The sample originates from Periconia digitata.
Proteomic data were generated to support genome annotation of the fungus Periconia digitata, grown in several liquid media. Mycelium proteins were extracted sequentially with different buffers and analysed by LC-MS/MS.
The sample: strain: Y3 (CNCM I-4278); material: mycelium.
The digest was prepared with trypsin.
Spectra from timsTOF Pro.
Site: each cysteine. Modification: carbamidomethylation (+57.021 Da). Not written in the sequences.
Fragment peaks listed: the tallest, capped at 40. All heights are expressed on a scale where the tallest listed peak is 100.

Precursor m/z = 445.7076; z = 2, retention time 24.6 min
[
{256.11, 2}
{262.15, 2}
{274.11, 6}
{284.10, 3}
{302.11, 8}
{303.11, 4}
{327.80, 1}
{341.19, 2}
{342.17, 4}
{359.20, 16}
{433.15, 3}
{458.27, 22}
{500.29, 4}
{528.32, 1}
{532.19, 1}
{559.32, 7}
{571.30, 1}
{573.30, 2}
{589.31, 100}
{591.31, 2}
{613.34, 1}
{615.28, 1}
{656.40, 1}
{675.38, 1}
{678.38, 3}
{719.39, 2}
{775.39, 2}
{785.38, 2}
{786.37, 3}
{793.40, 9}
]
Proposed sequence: DWMVPSR
Reliability: 99%
Elemental formula: C39H59N11O11S
Precursor error: -12.3 ppm
Bond coverage: 5 of 6
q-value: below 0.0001
Protein: Guanine nucleotide-binding protein subunit gamma (PDIGIT_LOCUS10069, A0A9W4XMF5)
Protein positions: 66-72
Organism: Periconia digitata
Order taken from the database: S6-R7
Explained peaks: 262.15 y2, 359.20 y3, 458.27 y4, 589.31 y5, 775.39 y6, 302.11 b2, 433.15 b3, 341.19 y3-H2O, 342.17 y3-NH3, 571.30 y5-H2O, 284.10 b2-H2O, 274.11 a2